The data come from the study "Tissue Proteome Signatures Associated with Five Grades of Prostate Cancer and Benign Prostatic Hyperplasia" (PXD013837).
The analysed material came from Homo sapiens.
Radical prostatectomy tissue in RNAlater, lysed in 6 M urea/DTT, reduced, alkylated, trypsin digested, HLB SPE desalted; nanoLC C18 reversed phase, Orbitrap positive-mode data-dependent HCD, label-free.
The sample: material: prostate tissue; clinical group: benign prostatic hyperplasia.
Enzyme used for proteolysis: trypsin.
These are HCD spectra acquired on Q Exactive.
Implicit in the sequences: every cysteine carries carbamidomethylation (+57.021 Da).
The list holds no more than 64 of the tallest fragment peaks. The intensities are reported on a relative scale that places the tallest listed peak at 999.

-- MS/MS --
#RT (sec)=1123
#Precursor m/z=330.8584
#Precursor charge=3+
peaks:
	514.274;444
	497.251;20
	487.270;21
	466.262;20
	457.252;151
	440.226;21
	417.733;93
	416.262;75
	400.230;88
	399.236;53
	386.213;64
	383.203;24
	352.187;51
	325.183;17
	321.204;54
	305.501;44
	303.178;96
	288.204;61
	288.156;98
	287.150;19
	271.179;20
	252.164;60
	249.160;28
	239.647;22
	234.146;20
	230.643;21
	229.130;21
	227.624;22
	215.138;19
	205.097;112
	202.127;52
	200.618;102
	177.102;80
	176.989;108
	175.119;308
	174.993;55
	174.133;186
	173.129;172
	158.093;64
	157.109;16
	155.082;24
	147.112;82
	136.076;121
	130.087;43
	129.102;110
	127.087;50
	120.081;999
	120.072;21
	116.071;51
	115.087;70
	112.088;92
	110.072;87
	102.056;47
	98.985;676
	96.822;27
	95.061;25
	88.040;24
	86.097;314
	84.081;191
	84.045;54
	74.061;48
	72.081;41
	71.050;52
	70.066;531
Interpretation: RFRDQIR [highly likely, 95%]
Mods: none; Chemical formula: C42H71N17O11; Matched intensity: 35%; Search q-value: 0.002; Species: Homo sapiens; Measured neutral mass: 989.553 Da; Residues the ladder does not order: F2-R3
Peak annotations:
  120.081 imm F
  86.097 imm L/I
  175.119 y1
  288.156 b4 2+
  417.733 y6 2+
  112.088 imm R-NH3
  416.262 y3
  158.093 y1-NH3
  288.204 y2
  84.045 imm Q-NH3
  399.236 y3-NH3
  352.187 b5 2+
  88.040 imm D
  230.643 b3 2+
  271.179 y2-NH3
  287.150 b2-NH3
  325.183 precursor-NH3 3+
  157.109 y1-H2O